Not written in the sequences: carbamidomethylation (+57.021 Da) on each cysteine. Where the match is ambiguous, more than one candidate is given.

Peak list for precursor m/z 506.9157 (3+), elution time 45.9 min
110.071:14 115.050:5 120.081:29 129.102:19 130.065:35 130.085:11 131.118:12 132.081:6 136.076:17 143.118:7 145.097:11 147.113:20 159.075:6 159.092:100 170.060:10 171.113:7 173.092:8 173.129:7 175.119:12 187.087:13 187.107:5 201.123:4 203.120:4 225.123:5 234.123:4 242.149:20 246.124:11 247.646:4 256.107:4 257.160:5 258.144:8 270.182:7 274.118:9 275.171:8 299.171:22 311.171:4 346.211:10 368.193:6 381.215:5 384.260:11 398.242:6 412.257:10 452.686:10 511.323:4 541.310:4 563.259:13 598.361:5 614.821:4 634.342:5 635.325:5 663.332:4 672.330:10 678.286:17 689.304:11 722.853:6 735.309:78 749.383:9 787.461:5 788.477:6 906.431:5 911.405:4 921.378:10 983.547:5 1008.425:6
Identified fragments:
147.113 y1
275.171 y2
346.211 y3
563.259 y5
678.286 y6
735.309 y7
921.378 y8
1008.425 y9
242.149 b2
299.171 b3
412.257 b4
511.323 b5
598.361 b6
129.102 y1-H2O
130.085 y1-NH3
257.160 y2-H2O
258.144 y2-NH3
452.686 y8-NH3++
225.123 b2-NH3
384.260 a4
143.118 GI-CO internal
171.113 GI internal
187.107 VS internal
246.124 SW-CO internal
256.107 SW-H2O internal
270.182 GIV internal
274.118 SW internal
398.242 QGIV internal
159.092 imm W
Best match: LQGIVSWGS[Formyl]GCAQK
Match confidence: good
Mods: formylation on S9
Elemental formula: C65H103N19O21S
Monoisotopic mass: 1517.7297 Da
Precursor mass error: -2.9 ppm
Explained intensity: 60%
Backbone bonds with an ion: 11 of 13
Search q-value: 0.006

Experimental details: Organisms in this study: Homo sapiens and Mus musculus. Sample details: strain: C57BL/6; material: cerebellum; genotype: wild type; extract: whole tissue lysate (8 M urea); method: Orbitrap Exploris 480. The peptides result from digestion with trypsin. Ions fragmented via HCD.